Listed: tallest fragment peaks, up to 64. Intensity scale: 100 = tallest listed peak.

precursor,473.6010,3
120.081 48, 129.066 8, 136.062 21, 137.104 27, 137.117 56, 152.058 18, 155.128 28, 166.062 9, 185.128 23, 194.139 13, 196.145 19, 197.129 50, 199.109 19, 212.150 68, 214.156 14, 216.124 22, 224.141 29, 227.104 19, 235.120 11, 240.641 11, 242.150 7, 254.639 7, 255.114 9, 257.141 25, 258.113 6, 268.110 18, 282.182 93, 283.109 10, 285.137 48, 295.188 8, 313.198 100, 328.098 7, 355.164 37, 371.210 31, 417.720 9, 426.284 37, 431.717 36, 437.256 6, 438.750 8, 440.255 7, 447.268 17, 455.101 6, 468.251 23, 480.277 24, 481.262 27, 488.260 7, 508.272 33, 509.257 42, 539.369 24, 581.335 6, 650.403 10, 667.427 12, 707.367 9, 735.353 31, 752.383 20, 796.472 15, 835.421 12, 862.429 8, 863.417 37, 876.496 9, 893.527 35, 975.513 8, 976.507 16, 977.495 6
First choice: QLFHPEQLITGK[Label:13C(6)15N(2)]
Confidence: medium, 80%
Other contenders: QIFHPEQLITGK[Label:13C(6)15N(2)] - very low, 20%
I/L variants: identical fragment masses.
Measured neutral mass: 1417.781 Da
Ions assigned, taking the likeliest candidate:
155.128	y1
212.150	y2
313.198	y3
426.284	y4
539.369	y5
667.427	y6
796.472	y7
893.527	y8
447.268	y8^2
242.150	b2
752.383	b6
137.117	y1-H2O
194.139	y2-H2O
295.188	y3-H2O
650.403	y6-NH3
876.496	y8-NH3
438.750	y8-NH3^2
224.141	b2-H2O
371.210	b3-H2O
508.272	b4-H2O
509.257	b4-NH3
254.639	b4-H2O^2
735.353	b6-NH3
862.429	b7-H2O
863.417	b7-NH3
431.717	b7-H2O^2
975.513	b8-H2O
976.507	b8-NH3
488.260	b8-H2O^2
214.156	a2
199.109	internal PE-CO
227.104	internal PE
235.120	internal HP
257.141	internal FH-CO
258.113	internal EQ
285.137	internal FH
355.164	internal PEQ
468.251	internal PEQL
581.335	internal PEQLI
120.081	immonium F
977.495	b8-NH3 isotope

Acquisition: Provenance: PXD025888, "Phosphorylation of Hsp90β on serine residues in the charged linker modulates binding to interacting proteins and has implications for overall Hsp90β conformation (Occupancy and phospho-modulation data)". organism=Homo sapiens. Run on Orbitrap Fusion.